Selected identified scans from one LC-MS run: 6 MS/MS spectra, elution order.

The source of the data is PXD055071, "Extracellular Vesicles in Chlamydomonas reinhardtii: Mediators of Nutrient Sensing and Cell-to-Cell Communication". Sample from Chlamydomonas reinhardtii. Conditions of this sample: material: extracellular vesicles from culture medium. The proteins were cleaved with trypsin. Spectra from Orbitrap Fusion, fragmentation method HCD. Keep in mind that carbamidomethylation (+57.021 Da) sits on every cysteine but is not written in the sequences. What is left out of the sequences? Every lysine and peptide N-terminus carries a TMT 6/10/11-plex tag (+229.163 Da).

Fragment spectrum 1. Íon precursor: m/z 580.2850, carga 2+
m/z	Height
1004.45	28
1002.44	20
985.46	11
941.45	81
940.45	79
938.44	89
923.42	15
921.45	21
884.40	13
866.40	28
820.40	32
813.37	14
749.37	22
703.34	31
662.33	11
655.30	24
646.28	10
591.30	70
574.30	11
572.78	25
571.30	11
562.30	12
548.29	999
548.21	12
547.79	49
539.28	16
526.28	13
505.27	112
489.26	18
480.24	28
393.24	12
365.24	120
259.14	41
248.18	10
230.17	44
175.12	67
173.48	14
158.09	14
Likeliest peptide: YM(+15.99)DASATR [very strong]
Peak labels:
y1 175.12
y5 505.27
b1 393.24
b3 655.30
b5 813.37
b6 884.40
b7 985.46
y1-NH3 158.09
y2-NH3 259.14
y7-CH4SO 703.34
b3-CH4SO 591.30
b4-CH4SO 662.33
b5-CH4SO 749.37
b6-CH4SO 820.40
b7-CH4SO 921.45
a1 365.24
p-CH4SO^2 548.29
whole tag 230.17

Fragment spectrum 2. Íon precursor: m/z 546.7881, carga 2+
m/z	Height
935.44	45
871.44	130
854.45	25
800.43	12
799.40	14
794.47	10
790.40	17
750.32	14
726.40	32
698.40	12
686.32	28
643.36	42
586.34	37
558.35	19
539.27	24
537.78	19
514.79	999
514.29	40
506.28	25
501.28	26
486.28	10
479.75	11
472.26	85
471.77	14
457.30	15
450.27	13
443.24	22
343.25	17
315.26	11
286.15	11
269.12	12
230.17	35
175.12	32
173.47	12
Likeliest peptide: LNEGM(+15.99)QR [strong]
Peak labels:
y1 175.12
y6 750.32
b1 343.25
b2 457.30
b3 586.34
b4 643.36
b5 790.40
y2-NH3 286.15
y4-CH4SO 443.24
y6-CH4SO 686.32
b5-CH4SO 726.40
a1 315.26
a3 558.35
p-CH4SO^2 514.79
p-H2O^2 537.78
whole tag 230.17

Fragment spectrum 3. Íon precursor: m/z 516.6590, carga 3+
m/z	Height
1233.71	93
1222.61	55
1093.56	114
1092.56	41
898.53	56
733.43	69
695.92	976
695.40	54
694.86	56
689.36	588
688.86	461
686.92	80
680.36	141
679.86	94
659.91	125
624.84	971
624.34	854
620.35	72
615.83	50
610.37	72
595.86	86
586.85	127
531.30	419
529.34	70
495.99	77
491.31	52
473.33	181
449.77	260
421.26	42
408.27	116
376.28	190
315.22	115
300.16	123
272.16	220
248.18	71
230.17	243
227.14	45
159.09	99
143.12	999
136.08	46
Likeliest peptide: VKELEDK [strong]
Peak labels:
y1 376.28
y2 491.31
y3 620.35
y4 733.43
y6^2 610.37
b3^2 408.27
b5^2 529.34
b6^2 586.85
whole tag 230.17

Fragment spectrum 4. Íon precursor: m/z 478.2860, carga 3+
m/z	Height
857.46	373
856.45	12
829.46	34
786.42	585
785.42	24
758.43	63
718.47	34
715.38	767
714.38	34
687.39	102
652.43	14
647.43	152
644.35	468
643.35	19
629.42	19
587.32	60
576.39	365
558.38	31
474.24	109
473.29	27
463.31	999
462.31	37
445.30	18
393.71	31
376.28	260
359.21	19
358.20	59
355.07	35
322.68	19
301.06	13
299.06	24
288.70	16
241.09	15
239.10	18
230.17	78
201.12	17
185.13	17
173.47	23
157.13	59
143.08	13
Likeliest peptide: EDLGAAALSK [very strong]
Peak labels:
y1 376.28
y2 463.31
y3 576.39
y3^2 288.70
y4 647.43
y5 718.47
b1 359.21
b2 474.24
b3 587.32
b4 644.35
b5 715.38
b6 786.42
b7 857.46
y2-H2O 445.30
y3-H2O 558.38
y4-H2O 629.42
a5 687.39
a6 758.43
a7 829.46
internal AA 143.08
internal AL-CO 157.13
internal AL 185.13
internal LS 201.12
whole tag 230.17

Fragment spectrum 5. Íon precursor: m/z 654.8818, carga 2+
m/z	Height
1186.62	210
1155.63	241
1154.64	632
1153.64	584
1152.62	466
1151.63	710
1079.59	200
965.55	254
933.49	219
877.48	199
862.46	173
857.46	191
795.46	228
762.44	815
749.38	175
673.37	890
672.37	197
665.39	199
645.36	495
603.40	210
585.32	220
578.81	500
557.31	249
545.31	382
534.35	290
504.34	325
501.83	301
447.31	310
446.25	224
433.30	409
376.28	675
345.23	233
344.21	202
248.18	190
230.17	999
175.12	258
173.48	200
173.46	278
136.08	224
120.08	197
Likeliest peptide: NFEELAK [very strong]
Peak labels:
y1 376.28
y2 447.31
y4^2 345.23
y6 965.55
b1 344.21
b4 749.38
b5 862.46
b6 933.49
immonium F 120.08
whole tag 230.17

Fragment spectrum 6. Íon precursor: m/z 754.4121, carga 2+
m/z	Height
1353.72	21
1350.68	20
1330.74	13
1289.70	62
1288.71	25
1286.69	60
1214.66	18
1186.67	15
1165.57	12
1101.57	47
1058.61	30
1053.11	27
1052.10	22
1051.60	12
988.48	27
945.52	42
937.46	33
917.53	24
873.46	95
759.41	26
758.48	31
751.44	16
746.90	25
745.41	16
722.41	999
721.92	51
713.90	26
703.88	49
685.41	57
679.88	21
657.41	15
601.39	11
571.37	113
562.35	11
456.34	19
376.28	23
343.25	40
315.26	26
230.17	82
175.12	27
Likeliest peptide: LLDNPYLQM(+15.99)R [very strong]
Peak labels:
y1 175.12
y7 937.46
y9 1165.57
b1 343.25
b2 456.34
b3 571.37
b4 685.41
b6 945.52
b7 1058.61
b8 1186.67
y6-CH4SO 759.41
y7-CH4SO 873.46
y8-CH4SO 988.48
y9-CH4SO 1101.57
a1 315.26
a4 657.41
a6 917.53
p-CH4SO^2 722.41
p-H2O^2 745.41
whole tag 230.17